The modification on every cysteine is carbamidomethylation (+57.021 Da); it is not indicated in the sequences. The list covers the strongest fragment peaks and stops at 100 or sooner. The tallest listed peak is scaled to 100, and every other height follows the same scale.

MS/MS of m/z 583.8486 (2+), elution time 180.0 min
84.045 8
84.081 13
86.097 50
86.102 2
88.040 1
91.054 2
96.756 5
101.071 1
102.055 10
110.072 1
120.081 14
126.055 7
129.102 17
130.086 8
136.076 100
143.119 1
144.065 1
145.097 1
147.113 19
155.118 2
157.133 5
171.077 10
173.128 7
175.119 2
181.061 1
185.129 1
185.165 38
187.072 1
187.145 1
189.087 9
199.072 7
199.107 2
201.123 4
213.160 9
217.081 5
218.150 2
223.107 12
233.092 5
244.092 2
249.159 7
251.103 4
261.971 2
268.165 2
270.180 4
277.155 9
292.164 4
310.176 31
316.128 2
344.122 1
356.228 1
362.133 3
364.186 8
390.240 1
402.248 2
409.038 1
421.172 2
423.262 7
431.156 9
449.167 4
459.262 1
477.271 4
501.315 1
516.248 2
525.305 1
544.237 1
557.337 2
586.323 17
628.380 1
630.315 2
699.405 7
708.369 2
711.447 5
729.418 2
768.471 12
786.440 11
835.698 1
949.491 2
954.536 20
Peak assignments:
175.12,y1
402.25,y3
501.32,y4
711.45,y6
356.23,y6^2+
768.47,y7
954.54,y9
213.16,b2
270.18,b3
525.31,y10-18^2+
185.17,a2
244.09,GEG internal
268.17,GPI internal
84.05,immonium E-18
86.10,immonium L/I
102.06,immonium E
Candidates, best first:
  VIGEGPIVNIR (prob. 0.99)
Formula: C52H91N15O15; Monoisotopic mass: 1165.6819 Da; Intensity explained: 29%; Cleavages seen: 7 of 10; Protein: K Homology domain-containing protein (TRIADDRAFT_26766, B3S083); Protein positions: 163-173; Observed mass: 1165.683 Da; Order not fixed by the main ion series: V1-I2, P6-I7, N9-I10
Probable co-eluting peptide: ESYSIYIYK, 2+, precursor 583.29. Ions: y1 147.11, b2 217.08, y2 310.18, y3 423.26, y4 586.32, y5 699.41, y6 786.44

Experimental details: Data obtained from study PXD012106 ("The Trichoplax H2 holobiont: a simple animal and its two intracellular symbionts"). Sampled organism(s): Trichoplax sp. H2. Sample details: material: whole animals. Protease: trypsin. Precursors were fragmented using HCD; instrument: Q Exactive.